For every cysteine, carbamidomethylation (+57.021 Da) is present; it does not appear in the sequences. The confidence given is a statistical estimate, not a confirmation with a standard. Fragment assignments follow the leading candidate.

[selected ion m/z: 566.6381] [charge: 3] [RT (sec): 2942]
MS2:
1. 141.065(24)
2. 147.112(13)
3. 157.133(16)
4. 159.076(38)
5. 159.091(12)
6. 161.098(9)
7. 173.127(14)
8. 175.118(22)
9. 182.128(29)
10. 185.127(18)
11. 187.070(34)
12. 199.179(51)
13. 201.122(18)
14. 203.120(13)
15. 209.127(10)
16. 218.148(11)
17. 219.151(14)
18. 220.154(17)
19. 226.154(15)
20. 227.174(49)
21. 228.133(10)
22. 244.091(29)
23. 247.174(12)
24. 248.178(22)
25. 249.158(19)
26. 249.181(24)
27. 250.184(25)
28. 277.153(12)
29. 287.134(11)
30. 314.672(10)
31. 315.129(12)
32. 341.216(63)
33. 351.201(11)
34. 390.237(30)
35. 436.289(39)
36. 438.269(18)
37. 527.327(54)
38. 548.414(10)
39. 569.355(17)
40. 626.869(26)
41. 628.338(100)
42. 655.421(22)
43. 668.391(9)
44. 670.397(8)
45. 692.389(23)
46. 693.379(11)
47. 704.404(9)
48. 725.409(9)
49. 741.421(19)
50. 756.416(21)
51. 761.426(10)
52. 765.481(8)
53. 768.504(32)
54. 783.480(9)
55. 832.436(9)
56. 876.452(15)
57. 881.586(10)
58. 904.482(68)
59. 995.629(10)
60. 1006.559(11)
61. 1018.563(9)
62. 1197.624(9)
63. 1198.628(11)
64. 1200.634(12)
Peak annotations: [(159.08, "a2+"), (175.12, "y1+"), (187.07, "b2+"), (244.09, "b3+"), (287.13, "a4+"), (315.13, "b4+"), (341.22, "int NIL"), (527.33, "y5+"), (569.36, "y11++"), (626.87, "y12++"), (655.42, "y6+"), (692.39, "y13++"), (756.42, "y15++"), (768.50, "y7+"), (881.59, "y8+"), (995.63, "y9+")]
Putative peptide: GEGAMDAANILKPALAR (prob. 0.99)
Modified residues: none | Elemental formula: C72H124N22O23S | Monoisotopic mass: 1696.8930 Da | Precursor error: -0.3 ppm | Share of listed intensity explained: 32% | Cleavages seen: 11 of 16 | Measured neutral mass: 1696.892 Da | Order not shown by the fragments: G1-E2, P13-A16

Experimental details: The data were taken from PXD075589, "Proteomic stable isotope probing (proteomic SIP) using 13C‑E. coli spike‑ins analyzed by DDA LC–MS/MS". Sample details: organism: mouse gut microbiome with Escherichia coli spike-in; material: feces peptides spiked with E. coli peptides; treatment: 13C-labeled E. coli peptide spike-in; dose: 50 atom% 13C. Peptides were produced with trypsin as the protease. The mass spectrometer used was Orbitrap Fusion, with HCD as the fragmentation method.